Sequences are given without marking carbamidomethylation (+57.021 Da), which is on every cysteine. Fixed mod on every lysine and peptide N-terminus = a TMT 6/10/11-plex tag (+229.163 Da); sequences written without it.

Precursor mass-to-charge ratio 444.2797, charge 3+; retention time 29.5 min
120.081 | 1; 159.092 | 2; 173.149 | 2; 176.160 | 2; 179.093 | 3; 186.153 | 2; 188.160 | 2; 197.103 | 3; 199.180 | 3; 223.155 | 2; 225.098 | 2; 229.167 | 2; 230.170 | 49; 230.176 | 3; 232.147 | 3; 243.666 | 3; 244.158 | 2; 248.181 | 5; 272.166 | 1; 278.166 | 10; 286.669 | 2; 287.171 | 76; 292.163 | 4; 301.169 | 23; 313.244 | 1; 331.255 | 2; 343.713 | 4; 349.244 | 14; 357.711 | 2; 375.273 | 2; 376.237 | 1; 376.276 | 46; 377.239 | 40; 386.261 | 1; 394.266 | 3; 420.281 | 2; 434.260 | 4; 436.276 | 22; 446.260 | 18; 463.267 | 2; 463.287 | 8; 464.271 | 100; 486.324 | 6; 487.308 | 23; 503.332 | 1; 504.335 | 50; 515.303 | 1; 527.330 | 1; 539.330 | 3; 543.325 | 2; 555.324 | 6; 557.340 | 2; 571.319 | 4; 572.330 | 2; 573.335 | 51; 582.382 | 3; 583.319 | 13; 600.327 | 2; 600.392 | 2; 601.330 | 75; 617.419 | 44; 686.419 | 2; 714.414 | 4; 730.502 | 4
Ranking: {"FSHILQK": "firm"}
Calculated monoisotopic mass: 1329.8175 Da | Precursor error: -0.1 ppm | Explained intensity: 77% | Cleavages seen: 6 of 6 | Residues the ladder does not order: none
Peaks accounted for: immonium F at 120.081 | int. SH-CO at 197.103 | int. SH at 225.098 | cleaved tag at 230.170 | y2-NH3++ at 244.158 | b3-H2O++ at 292.163 | b3++ at 301.169 | a1+ at 349.244 | b4++ at 357.711 | y1+ at 376.276 | b1+ at 377.239 | a2+ at 436.276 | b2-H2O+ at 446.260 | b2+ at 464.271 | y2-H2O+ at 486.324 | y2-NH3+ at 487.308 | y2+ at 504.335 | a3+ at 573.335 | b3-H2O+ at 583.319 | y3-NH3+ at 600.392 | b3+ at 601.330 | y3+ at 617.419 | a4+ at 686.419 | b4+ at 714.414 | y4+ at 730.502

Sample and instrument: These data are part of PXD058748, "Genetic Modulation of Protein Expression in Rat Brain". This sample is of Rattus norvegicus origin. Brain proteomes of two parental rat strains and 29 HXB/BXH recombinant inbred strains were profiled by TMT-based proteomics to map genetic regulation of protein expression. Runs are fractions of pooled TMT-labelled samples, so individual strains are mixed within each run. The protein sample was treated with trypsin for digestion. Peptides were fragmented with HCD and the spectra were recorded on Orbitrap Fusion.